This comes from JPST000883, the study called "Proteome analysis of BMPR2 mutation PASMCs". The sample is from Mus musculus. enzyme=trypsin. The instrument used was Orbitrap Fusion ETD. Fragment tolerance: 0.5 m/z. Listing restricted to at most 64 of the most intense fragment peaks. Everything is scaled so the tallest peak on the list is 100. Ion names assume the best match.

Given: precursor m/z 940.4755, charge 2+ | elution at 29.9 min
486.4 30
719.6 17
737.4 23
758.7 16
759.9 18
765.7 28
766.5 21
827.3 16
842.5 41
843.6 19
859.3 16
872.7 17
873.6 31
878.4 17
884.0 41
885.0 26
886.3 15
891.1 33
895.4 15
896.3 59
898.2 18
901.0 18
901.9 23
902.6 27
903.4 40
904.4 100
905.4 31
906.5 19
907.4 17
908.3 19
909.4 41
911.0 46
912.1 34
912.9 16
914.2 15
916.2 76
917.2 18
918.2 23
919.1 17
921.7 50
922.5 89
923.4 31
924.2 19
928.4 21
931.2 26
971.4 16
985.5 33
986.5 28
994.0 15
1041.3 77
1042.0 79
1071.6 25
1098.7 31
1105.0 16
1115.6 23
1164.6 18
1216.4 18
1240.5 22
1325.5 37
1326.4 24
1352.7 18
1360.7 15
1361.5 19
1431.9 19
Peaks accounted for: a8 at 737.4, b10 at 909.4, y8 at 971.4, y10 at 1115.6, y11 at 1216.4, y13 at 1360.7, y14 at 1431.9
Top hit: SYVVAGSTGSPSVSYYKK
P(correct): 90%
Modified residues: none | Elemental formula: C85H130N20O28 | Theoretical neutral mass: 1878.9363 Da | Precursor mass error: +0.1 ppm | Explained intensity: 8% | Cleavages seen: 5 of 17 | Protein: Phosphoinositide 3-kinase regulatory subunit 4 (Pik3r4, Q8VD65) | Protein positions: 1276-1293 | Precursor neutral mass: 1878.936 Da | Residues whose order the peaks leave open: S1-V4, G6-S7, G9-S10, P11-K18